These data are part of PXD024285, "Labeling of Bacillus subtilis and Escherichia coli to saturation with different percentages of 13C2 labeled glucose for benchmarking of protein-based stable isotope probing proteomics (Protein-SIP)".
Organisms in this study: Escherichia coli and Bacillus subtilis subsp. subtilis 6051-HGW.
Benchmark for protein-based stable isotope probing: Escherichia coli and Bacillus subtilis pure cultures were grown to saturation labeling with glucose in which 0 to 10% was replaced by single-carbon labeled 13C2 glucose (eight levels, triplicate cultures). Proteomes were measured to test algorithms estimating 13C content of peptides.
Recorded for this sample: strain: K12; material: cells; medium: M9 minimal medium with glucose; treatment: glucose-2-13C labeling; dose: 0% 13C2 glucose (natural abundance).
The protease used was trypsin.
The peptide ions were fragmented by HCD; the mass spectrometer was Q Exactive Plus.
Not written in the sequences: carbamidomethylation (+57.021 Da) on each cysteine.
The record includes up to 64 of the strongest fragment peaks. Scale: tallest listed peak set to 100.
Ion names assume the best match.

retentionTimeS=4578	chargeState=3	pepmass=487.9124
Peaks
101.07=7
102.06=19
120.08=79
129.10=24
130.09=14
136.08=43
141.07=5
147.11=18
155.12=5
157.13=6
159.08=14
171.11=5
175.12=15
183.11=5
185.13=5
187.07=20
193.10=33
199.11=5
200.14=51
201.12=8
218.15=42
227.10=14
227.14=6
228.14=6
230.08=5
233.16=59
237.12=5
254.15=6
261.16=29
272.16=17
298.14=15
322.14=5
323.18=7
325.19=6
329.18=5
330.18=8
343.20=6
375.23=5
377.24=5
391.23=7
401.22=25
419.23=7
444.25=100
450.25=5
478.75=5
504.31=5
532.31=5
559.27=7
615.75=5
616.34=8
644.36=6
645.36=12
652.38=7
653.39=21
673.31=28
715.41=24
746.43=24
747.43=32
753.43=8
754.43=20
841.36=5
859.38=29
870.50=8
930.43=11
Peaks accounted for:
102.06: E immonium
120.08: F immonium
129.10: y1-H2O
130.09: y1-NH3
141.07: int SA-H2O
147.11: y1
157.13: int AL-CO
159.08: int SA
185.13: int AL
187.07: int GE
199.11: int PE-CO
200.14: y2-H2O
201.12: y2-NH3
218.15: y2
227.10: int PE
230.08: int ND
233.16: a2
254.15: int LSA-H2O
261.16: b2
272.16: int LSA
298.14: int PEA
329.18: y3-H2O
330.18: b3-H2O
343.20: int SALA
391.23: a4
401.22: b4-H2O
419.23: b4
444.25: y4
504.31: a5
532.31: b5
559.27: y5
673.31: y6
841.36: y8-H2O
859.38: y8
Proposed peptides:
- FLSALAGENDPEAK	99%
Modifications: none; Monoisotopic mass: 1460.7147 Da; Precursor mass error: +0.4 ppm; Matched intensity: 66%; Cleavages seen: 9 of 13; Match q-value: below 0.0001; Organism: Escherichia coli; Measured neutral mass: 1460.715 Da; Order not fixed by the main ion series: F1-L2, S3-A4, G7-E8, P11-E12